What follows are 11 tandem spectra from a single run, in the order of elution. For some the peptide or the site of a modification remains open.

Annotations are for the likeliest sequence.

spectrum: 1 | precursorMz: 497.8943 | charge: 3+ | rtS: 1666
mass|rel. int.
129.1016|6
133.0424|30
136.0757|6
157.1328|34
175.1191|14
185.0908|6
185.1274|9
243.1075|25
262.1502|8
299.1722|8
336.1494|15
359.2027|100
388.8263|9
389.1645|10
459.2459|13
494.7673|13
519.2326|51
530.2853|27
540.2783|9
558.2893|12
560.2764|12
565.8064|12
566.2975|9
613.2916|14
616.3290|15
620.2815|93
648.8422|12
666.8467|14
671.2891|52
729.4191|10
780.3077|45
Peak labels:
m/z 175.1191: y(1)
m/z 262.1502: y(2)
m/z 359.2027: y(3)
m/z 519.2326: y(4)
m/z 620.2815: y(5)
m/z 780.3077: y(6)
m/z 185.1274: b(2)
m/z 299.1722: b(3)
m/z 613.2916: b(6)
m/z 157.1328: a(2)
m/z 185.0908: internal-PS
m/z 243.1075: internal-NQ
m/z 133.0424: Imm-C(cam)
First choice: ALNQGEVC[+57.0215]TC[+57.0215]PSR (99%)

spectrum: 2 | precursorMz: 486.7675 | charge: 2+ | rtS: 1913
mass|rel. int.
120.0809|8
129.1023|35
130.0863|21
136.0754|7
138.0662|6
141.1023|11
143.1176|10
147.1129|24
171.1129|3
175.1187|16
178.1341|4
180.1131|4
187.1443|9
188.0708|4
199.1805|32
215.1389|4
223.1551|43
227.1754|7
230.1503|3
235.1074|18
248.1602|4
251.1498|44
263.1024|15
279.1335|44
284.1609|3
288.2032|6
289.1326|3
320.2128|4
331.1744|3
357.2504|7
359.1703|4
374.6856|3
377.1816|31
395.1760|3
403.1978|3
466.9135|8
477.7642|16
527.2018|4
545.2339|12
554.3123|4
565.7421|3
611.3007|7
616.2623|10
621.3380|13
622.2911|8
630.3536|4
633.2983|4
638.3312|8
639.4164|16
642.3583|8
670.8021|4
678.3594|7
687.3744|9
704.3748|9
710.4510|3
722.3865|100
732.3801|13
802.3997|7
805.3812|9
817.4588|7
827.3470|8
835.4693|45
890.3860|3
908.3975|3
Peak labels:
m/z 175.1187: y(1)
m/z 621.3380: y(5)
m/z 722.3865: y(6)
m/z 835.4693: y(7)
m/z 251.1498: b(2)
m/z 289.1326: y(2)-NH3
m/z 704.3748: y(6)-H2O
m/z 817.4588: y(7)-H2O
m/z 223.1551: a(2)
m/z 477.7642: p-H2O²⁺
First choice: HLTTTIMR (98%)

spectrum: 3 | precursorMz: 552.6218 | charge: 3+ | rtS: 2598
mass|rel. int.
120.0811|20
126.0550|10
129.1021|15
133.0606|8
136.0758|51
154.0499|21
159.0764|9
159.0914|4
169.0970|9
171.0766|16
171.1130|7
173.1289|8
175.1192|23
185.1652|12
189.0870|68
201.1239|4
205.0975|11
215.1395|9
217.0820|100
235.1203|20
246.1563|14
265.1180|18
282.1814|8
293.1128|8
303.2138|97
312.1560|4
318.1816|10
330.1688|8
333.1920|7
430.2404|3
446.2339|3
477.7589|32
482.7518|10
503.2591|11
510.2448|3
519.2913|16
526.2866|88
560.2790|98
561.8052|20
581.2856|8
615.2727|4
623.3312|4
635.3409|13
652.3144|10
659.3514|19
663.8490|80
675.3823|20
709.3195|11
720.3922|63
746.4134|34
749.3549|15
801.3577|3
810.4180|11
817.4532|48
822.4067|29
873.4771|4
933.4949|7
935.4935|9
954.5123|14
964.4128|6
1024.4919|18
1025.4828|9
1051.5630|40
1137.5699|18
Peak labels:
m/z 175.1192: y(1)
m/z 303.2138: y(2)
m/z 675.3823: y(6)
m/z 746.4134: y(7)
m/z 817.4532: y(8)
m/z 954.5123: y(9)
m/z 477.7589: y(9)²⁺
m/z 1051.5630: y(10)
m/z 526.2866: y(10)²⁺
m/z 561.8052: y(11)²⁺
m/z 635.3409: y(12)²⁺
m/z 663.8490: y(13)²⁺
m/z 720.3922: y(14)²⁺
m/z 217.0820: b(2)
m/z 330.1688: b(3)
m/z 312.1560: b(3)-H2O
m/z 189.0870: a(2)
m/z 169.0970: internal-AP
m/z 171.1130: internal-LG
m/z 173.1289: internal-LS-CO
m/z 201.1239: internal-LS
m/z 205.0975: internal-GF
m/z 235.1203: internal-PH
m/z 318.1816: internal-LGF
m/z 120.0811: Imm-F
First choice: SELGFAPHAAGLSDKR (99%)

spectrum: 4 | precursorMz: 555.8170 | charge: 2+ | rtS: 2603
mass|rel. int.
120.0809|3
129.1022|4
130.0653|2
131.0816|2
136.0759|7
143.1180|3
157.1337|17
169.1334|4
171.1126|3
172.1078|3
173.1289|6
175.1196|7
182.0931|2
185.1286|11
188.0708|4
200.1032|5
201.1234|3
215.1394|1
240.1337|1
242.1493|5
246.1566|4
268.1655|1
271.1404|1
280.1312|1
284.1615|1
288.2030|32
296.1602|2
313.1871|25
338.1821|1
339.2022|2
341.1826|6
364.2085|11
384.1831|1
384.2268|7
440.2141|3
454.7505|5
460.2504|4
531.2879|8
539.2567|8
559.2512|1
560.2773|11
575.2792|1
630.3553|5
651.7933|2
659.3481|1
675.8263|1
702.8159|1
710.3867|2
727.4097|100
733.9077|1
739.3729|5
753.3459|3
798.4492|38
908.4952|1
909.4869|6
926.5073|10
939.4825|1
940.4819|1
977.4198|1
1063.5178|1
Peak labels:
m/z 175.1196: y(1)
m/z 288.2030: y(2)
m/z 460.2504: y(4)
m/z 531.2879: y(5)
m/z 630.3553: y(6)
m/z 727.4097: y(7)
m/z 364.2085: y(7)²⁺
m/z 798.4492: y(8)
m/z 926.5073: y(9)
m/z 185.1286: b(2)
m/z 313.1871: b(3)
m/z 384.2268: b(4)
m/z 710.3867: y(7)-NH3
m/z 908.4952: y(9)-H2O
m/z 909.4869: y(9)-NH3
m/z 454.7505: y(9)-H2O²⁺
m/z 296.1602: b(3)-NH3
m/z 157.1337: a(2)
m/z 143.1180: internal-VA-CO
m/z 171.1126: internal-VA
m/z 172.1078: internal-QA-CO
m/z 200.1032: internal-QA
m/z 242.1493: internal-LQ
m/z 268.1655: internal-APV
m/z 339.2022: internal-APVA
m/z 440.2141: internal-PVAGD
First choice: ALQAPVAGDLR (99%)

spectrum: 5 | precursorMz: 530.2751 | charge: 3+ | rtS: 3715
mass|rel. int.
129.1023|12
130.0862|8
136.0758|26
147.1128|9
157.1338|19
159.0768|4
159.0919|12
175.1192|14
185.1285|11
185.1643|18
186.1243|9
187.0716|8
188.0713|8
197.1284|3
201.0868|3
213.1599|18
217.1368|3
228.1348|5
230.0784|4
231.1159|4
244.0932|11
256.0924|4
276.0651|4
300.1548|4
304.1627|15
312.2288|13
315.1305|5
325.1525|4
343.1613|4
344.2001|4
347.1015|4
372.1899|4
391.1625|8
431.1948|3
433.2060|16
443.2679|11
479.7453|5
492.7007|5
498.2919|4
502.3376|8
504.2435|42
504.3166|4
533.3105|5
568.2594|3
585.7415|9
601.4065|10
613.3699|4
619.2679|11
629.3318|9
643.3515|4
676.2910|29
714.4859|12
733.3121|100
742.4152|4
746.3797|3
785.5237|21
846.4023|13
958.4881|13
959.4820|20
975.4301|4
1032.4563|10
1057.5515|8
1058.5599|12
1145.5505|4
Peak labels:
m/z 175.1192: y(1)
m/z 304.1627: y(2)
m/z 433.2060: y(3)
m/z 504.2435: y(4)
m/z 619.2679: y(5)
m/z 676.2910: y(6)
m/z 733.3121: y(7)
m/z 846.4023: y(8)
m/z 975.4301: y(9)
m/z 1032.4563: y(10)
m/z 1145.5505: y(11)
m/z 213.1599: b(2)
m/z 312.2288: b(3)
m/z 443.2679: b(4)
m/z 613.3699: b(6)
m/z 742.4152: b(7)
m/z 185.1643: a(2)
m/z 159.0768: internal-GE-CO
m/z 187.0716: internal-GE
m/z 201.0868: internal-AE
m/z 228.1348: internal-IGG
m/z 230.0784: internal-GGD
m/z 231.1159: internal-VM
m/z 244.0932: internal-GDA
m/z 300.1548: internal-IGE
m/z 343.1613: internal-IGGD
m/z 344.2001: internal-IVM
m/z 431.1948: internal-MIGE
First choice: VIVMIGEIGGDAEER as its M+1 isotope (99%)

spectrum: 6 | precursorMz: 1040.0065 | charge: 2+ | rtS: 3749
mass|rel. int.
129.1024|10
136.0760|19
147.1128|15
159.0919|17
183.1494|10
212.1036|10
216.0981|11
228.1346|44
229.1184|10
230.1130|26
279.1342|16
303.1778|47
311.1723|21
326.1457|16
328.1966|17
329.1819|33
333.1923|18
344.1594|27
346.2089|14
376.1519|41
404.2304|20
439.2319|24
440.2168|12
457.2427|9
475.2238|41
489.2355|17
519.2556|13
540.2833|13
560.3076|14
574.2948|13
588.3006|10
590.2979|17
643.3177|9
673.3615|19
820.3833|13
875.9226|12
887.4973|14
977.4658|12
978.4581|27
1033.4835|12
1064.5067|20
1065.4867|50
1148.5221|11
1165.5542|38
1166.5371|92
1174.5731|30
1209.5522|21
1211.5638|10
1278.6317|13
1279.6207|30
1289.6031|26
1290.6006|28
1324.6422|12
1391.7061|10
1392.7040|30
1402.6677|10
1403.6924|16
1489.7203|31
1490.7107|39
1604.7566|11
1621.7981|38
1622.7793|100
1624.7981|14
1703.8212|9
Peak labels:
m/z 303.1778: y(2)
m/z 475.2238: y(4)
m/z 574.2948: y(5)
m/z 673.3615: y(6)
m/z 887.4973: y(8)
m/z 1174.5731: y(11)
m/z 1289.6031: y(12)
m/z 1402.6677: y(13)
m/z 1489.7203: y(14)
m/z 1703.8212: y(16)
m/z 489.2355: b(4)
m/z 588.3006: b(5)
m/z 183.1494: a(2)
m/z 346.2089: a(3)
m/z 560.3076: a(5)
m/z 376.1519: internal-PYD
m/z 136.0760: Imm-Y
m/z 1290.6006: y(12)+i
First choice: LPYDVSLDGDDTIVVGDQR as its M+2 isotope (99%)

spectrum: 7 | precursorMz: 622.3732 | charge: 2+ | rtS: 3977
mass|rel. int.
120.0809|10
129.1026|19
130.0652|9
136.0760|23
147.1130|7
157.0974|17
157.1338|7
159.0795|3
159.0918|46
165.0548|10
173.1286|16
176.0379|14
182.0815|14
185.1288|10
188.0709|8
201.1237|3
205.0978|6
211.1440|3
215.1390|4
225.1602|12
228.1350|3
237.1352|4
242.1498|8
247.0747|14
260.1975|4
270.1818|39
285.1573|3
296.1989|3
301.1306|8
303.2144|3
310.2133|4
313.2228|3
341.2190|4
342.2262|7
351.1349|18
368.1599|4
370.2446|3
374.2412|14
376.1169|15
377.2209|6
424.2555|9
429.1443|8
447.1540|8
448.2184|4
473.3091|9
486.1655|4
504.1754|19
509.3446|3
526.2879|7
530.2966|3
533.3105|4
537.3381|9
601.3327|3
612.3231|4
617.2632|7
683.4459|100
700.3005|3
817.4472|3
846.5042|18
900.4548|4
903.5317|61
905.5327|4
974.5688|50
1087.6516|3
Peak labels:
m/z 147.1130: y(1)
m/z 260.1975: y(2)
m/z 374.2412: y(3)
m/z 473.3091: y(4)
m/z 683.4459: y(6)
m/z 342.2262: y(6)²⁺
m/z 846.5042: y(7)
m/z 903.5317: y(8)
m/z 974.5688: y(9)
m/z 1087.6516: y(10)
m/z 157.0974: b(2)
m/z 270.1818: b(3)
m/z 341.2190: b(4)
m/z 129.1026: a(2)
m/z 313.2228: a(4)
m/z 157.1338: internal-LA-CO
m/z 185.1288: internal-LA
m/z 211.1440: internal-PL
m/z 228.1350: internal-NL
m/z 242.1498: internal-LAG
m/z 310.2133: internal-PLV
m/z 424.2555: internal-PLVN
m/z 537.3381: internal-PLVNL
m/z 136.0760: Imm-Y
First choice: GVLAGYPLVNLK (99%)

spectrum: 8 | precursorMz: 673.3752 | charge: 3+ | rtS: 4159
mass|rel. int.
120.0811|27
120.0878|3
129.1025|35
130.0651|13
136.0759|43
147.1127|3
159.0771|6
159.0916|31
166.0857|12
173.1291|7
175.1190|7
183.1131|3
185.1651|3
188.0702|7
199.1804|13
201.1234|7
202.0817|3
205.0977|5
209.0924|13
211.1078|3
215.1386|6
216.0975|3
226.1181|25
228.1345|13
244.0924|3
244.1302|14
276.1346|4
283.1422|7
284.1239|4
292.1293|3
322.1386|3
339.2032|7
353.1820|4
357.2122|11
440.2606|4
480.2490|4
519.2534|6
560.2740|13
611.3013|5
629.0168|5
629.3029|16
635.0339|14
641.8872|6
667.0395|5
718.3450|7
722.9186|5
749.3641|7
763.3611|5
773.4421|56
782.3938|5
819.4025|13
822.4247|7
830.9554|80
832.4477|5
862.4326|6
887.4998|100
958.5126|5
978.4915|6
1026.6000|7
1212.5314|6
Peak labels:
m/z 175.1190: y(1)
m/z 519.2534: y(4)
m/z 1026.6000: y(9)
m/z 722.9186: y(12)²⁺
m/z 773.4421: y(13)²⁺
m/z 830.9554: y(14)²⁺
m/z 887.4998: y(15)²⁺
m/z 244.1302: b(2)
m/z 357.2122: b(3)
m/z 226.1181: b(2)-H2O
m/z 339.2032: b(3)-H2O
m/z 718.3450: b(6)-H2O
m/z 667.0395: p-H2O³⁺
m/z 173.1291: internal-IS-CO
m/z 183.1131: internal-IS-H2O
m/z 201.1234: internal-IS
m/z 216.0975: internal-SQ
m/z 136.0759: Imm-Y
First choice: DKLDTYVRPLLAISQER as its M+1 isotope (90%)

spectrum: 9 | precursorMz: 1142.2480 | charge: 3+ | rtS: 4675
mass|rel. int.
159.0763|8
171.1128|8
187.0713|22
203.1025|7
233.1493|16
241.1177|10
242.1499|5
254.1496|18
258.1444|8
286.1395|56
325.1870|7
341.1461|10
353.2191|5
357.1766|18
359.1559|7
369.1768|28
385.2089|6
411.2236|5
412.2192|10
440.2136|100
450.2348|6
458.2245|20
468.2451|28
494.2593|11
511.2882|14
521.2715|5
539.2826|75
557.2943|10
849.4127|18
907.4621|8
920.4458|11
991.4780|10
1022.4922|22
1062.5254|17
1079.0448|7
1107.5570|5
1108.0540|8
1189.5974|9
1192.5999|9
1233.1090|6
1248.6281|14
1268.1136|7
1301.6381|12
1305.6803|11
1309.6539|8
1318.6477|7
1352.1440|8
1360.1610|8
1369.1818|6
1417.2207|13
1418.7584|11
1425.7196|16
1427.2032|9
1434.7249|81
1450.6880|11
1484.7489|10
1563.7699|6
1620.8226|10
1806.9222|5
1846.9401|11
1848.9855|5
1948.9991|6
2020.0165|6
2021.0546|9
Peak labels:
m/z 233.1493: y(2)
m/z 849.4127: y(8)
m/z 920.4458: y(9)
m/z 991.4780: y(10)
m/z 1062.5254: y(11)
m/z 1248.6281: y(13)
m/z 1450.6880: y(15)
m/z 1563.7699: y(16)
m/z 1846.9401: y(19)
m/z 1434.7249: y(30)²⁺
m/z 187.0713: b(2)
m/z 286.1395: b(3)
m/z 458.2245: b(5)
m/z 557.2943: b(6)
m/z 1425.7196: y(30)-H2O²⁺
m/z 369.1768: b(4)-H2O
m/z 440.2136: b(5)-H2O
m/z 539.2826: b(6)-H2O
m/z 159.0763: a(2)
m/z 258.1444: a(3)
m/z 171.1128: internal-AV
m/z 203.1025: internal-TT
m/z 242.1499: internal-VAA
m/z 254.1496: internal-VPG
m/z 325.1870: internal-AVPG
m/z 412.2192: internal-PGLGS
First choice: DAVTAVPGLGSGLSTHDGLLLSDSVAAAHGYSATTL (80%); DAVATVPGLGSGLSTHDGLLLSDSVAAAHGYSATTL (10%)
Another sequence also explains some of the peaks.

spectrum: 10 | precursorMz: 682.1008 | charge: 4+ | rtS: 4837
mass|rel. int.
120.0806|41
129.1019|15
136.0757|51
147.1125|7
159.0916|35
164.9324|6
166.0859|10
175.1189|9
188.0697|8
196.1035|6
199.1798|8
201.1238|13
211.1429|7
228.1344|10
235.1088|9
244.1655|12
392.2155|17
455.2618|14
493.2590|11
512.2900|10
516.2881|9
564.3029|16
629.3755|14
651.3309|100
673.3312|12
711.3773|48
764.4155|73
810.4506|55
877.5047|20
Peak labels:
m/z 147.1125: y(1)
m/z 392.2155: y(4)
m/z 493.2590: y(5)
m/z 564.3029: y(6)
m/z 651.3309: y(7)
m/z 764.4155: y(8)
m/z 877.5047: y(9)
m/z 512.2900: b(5)
m/z 711.3773: b(8)
m/z 810.4506: b(9)
m/z 129.1019: y(1)-H2O
m/z 201.1238: internal-LS
m/z 228.1344: internal-GAV
m/z 235.1088: internal-AY
m/z 136.0757: Imm-Y
First choice: LAQQAAGAVVAYLDDETMLLSATSASK as its M+1 isotope (90%)

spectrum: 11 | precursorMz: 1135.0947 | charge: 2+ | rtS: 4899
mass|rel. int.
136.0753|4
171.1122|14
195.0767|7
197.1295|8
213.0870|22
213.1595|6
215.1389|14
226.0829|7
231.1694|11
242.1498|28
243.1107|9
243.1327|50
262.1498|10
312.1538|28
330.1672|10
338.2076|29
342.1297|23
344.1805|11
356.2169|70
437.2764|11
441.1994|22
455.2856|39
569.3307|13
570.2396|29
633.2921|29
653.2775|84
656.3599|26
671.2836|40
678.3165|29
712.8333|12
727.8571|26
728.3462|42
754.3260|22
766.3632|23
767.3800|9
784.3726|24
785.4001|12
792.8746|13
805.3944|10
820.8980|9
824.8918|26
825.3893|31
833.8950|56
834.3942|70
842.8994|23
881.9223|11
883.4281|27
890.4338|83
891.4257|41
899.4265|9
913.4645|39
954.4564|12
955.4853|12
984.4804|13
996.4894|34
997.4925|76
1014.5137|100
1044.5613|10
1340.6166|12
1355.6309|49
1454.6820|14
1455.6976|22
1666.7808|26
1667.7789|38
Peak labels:
m/z 231.1694: y(2)
m/z 243.1327: b(2)
m/z 356.2169: b(3)
m/z 455.2856: b(4)
m/z 569.3307: b(5)
m/z 656.3599: b(6)
m/z 785.4001: b(7)
m/z 913.4645: b(8)
m/z 1014.5137: b(9)
m/z 1355.6309: b(12)
m/z 1454.6820: b(13)
m/z 213.1595: y(2)-H2O
m/z 338.2076: b(3)-H2O
m/z 437.2764: b(4)-H2O
m/z 767.3800: b(7)-H2O
m/z 996.4894: b(9)-H2O
m/z 997.4925: b(9)-NH3
m/z 1666.7808: b(15)-H2O
m/z 1667.7789: b(15)-NH3
m/z 215.1389: a(2)
m/z 242.1498: internal-VAA
m/z 312.1538: internal-VET-H2O
m/z 330.1672: internal-VET
m/z 342.1297: internal-PDE
m/z 344.1805: internal-ETL
m/z 441.1994: internal-PDEV
m/z 570.2396: internal-PDEVE
m/z 671.2836: internal-PDEVET
m/z 1455.6976: b(13)+i
First choice: ELIVNSEQTPDEVETLVAAVL (99%)

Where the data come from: Peptides were generated by digestion with trypsin. Measured on Q Exactive (HCD).